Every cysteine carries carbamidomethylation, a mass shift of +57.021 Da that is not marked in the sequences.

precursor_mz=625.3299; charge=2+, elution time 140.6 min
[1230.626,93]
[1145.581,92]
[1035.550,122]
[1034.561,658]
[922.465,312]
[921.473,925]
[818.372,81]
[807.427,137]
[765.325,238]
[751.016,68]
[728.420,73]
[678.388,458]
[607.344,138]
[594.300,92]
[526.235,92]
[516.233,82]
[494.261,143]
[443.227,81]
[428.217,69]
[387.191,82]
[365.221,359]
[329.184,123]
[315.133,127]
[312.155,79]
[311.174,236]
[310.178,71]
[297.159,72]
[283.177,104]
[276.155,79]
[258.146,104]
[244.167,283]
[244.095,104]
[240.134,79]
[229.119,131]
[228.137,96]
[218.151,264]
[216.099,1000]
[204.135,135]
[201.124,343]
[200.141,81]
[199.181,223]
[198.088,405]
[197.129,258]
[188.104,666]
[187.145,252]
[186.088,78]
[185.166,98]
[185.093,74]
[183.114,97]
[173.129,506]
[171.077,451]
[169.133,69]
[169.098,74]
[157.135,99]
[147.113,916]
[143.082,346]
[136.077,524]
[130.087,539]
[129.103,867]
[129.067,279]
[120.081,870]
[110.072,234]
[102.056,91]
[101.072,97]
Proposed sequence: NTLNEALEFAK
ID confidence: 0.99
PTMs: none | Chemical formula: C55H88N14O19 | Calculated monoisotopic mass: 1248.6350 Da | Bonds covered: 9 of 10 | Source protein: Carbamoyl-phosphate synthase [ammonia], mitochondrial (CPS1, P31327) | Organism: Homo sapiens | Order not fixed by the main ion series: N1-T2
Ion assignments: 147.113 is y1, 218.151 is y2, 365.221 is y3, 494.261 is y4, 607.344 is y5, 678.388 is y6, 807.427 is y7, 921.473 is y8, 1034.561 is y9, 216.099 is b2, 329.184 is b3, 443.227 is b4, 129.103 is y1-H2O, 130.087 is y1-NH3, 200.141 is y2-H2O, 201.124 is y2-NH3, 198.088 is b2-H2O, 311.174 is b3-H2O, 312.155 is b3-NH3, 188.104 is a2, 228.137 is internal-LN, 244.095 is internal-NE, 315.133 is internal-NEA, 428.217 is internal-LNEA, 102.056 is imm E, 120.081 is imm F

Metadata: Organism: Homo sapiens. Sample details: method: Q Exactive, LC-MS/MS. These are HCD spectra.